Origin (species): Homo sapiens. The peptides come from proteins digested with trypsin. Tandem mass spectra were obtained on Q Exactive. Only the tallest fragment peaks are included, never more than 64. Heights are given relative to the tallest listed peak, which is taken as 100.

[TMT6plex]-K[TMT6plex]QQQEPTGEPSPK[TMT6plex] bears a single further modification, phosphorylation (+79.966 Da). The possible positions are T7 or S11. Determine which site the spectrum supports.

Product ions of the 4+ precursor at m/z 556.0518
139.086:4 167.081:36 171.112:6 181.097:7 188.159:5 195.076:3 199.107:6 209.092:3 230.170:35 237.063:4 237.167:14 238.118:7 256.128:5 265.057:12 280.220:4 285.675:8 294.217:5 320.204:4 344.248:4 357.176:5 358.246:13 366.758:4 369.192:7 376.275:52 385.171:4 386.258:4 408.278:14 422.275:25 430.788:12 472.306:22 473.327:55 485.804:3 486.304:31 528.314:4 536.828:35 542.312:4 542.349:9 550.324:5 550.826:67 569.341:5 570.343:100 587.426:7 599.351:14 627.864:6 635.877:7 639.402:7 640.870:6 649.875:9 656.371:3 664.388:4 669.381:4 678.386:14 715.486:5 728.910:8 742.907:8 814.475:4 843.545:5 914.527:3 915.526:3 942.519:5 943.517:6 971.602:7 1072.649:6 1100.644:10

Ion evidence (b7²⁺ at 649.875, b8²⁺ at 678.386 and b9²⁺ at 742.907) fits S11, not T7. The peptide is [TMT6plex]-K[TMT6plex]QQQEPTGEPS[Phospho]PK[TMT6plex]; the site is S11.

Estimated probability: 99%
Marked peaks: y1 at 376.275, y2 at 473.327, y2²⁺ at 237.167, y4²⁺ at 369.192, b1 at 587.426, b1²⁺ at 294.217, b2 at 715.486, b2²⁺ at 358.246, b3 at 843.545, b3²⁺ at 422.275, b4 at 971.602, b4²⁺ at 486.304, b5 at 1100.644, b5²⁺ at 550.826, b6²⁺ at 599.351, b7²⁺ at 649.875, b8²⁺ at 678.386, b9²⁺ at 742.907, y3-H3PO4 at 542.349, y4-H3PO4 at 639.402, y4-H3PO4²⁺ at 320.204, b5-NH3²⁺ at 542.312, b7-H2O²⁺ at 640.870, b8-H2O²⁺ at 669.381, a5 at 1072.649, int. PT-CO at 171.112, int. PT-H2O at 181.097, int. PT at 199.107, int. PS[Phospho]-CO at 237.063, int. PTG-H2O at 238.118, int. PTG at 256.128, int. PS[Phospho] at 265.057, int. EPTG at 385.171, whole tag at 230.170